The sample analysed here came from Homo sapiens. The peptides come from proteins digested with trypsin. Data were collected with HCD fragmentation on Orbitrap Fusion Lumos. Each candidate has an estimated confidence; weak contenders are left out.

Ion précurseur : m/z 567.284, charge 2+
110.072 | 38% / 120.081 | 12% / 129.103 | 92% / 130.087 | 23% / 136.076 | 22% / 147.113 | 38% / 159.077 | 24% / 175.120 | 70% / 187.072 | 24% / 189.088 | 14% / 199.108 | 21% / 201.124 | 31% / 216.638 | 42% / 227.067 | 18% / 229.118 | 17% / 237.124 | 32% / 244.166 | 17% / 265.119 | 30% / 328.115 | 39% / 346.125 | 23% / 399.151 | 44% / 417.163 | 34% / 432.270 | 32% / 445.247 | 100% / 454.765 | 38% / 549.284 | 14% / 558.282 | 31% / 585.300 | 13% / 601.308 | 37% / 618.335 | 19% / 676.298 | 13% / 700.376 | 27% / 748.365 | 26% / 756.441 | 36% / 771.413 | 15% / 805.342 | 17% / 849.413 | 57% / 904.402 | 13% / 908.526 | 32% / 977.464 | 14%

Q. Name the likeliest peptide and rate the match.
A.
* (+42.01)-SDTAVADTRR, 99%

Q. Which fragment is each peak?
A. y8^2+ at 445.247 | y1 at 175.120 | b4-18 at 399.151 | b3-18 at 328.115 | y5-17 at 601.308 | b4 at 417.163 | y3 at 432.270 | p-18^2+ at 558.282 | y6-17 at 700.376 | b3 at 346.125 | y5 at 618.335 | b2-18 at 227.067 | y7-17 at 771.413